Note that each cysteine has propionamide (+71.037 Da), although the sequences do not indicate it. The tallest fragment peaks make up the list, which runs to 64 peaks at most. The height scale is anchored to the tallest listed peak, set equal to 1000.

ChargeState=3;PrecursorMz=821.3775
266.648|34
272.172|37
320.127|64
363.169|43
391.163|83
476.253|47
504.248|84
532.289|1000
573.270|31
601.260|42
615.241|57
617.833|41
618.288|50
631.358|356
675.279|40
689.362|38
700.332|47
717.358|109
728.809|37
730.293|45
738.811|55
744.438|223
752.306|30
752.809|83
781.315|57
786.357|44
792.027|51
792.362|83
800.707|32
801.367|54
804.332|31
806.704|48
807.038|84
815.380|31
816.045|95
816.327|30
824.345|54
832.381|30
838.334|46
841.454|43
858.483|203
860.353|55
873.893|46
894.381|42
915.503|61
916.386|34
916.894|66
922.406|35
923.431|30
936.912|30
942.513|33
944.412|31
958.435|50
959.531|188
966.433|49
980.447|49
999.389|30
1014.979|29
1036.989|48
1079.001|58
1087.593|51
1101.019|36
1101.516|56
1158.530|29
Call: FDGALNVDLTEFQTNLVPYPR, carrying an iron(III) ion in place of three protons (+52.911 Da) at an undetermined site [fairly high]
Precursor neutral mass: 2461.111 Da
Fragment annotation: y4^2 at 266.648; y2 at 272.172; b3 at 320.127; a4 at 363.169; b4 at 391.163; a5 at 476.253; b5 at 504.248; y4 at 532.289; b6-17 at 601.260; y10^2 at 617.833; b6 at 618.288; y5 at 631.358; a7 at 689.362; b7-17 at 700.332; b7 at 717.358; y6 at 744.438; p-18^3 at 815.380; b8 at 832.381; y7-17 at 841.454; y7 at 858.483; y8-17 at 942.513; y8 at 959.531; y9 at 1087.593

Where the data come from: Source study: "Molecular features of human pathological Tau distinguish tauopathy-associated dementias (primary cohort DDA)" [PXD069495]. Taxon: Homo sapiens. Conditions of this sample: material: cerebral cortex; clinical group: chronic traumatic encephalopathy; extract: sarkosyl-insoluble fraction. Enzyme used for proteolysis: trypsin. Source instrument: timsTOF Pro.